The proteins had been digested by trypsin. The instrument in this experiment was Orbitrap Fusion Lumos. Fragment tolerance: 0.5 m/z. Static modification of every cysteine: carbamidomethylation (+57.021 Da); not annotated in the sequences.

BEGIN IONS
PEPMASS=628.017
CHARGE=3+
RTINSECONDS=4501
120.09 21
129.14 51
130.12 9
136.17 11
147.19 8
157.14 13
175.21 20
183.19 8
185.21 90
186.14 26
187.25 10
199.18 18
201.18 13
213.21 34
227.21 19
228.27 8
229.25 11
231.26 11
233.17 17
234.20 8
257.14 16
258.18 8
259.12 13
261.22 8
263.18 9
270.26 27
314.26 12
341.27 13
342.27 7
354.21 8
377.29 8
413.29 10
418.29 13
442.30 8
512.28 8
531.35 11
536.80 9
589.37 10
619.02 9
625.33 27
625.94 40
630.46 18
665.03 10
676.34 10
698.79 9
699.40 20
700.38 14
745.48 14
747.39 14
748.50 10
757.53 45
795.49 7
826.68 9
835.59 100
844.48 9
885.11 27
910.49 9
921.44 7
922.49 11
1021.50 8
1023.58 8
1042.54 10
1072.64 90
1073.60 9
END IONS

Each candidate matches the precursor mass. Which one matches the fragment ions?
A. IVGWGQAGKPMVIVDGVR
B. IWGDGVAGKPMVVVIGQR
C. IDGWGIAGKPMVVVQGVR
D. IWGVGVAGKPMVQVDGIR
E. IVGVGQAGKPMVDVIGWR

Choice E (IVGVGQAGKPMVDVIGWR). Ion matches (b and y): 6 for A, 4 for B, 3 for C, 2 for D and 16 for E.

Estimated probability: 99%
Peak identities:
y16++: 835.59
a2: 185.21
y9: 1072.64
y14++: 757.53
b2: 213.21
b3: 270.26
b7: 625.33
y17++: 885.11
y1: 175.21
y5: 630.46
y6: 745.48
y1-H2O: 157.14
y3: 418.29
y4: 531.35
y12++: 665.03
b14++: 676.34
y7: 844.48
y9 iso1: 1073.60
y9++: 536.80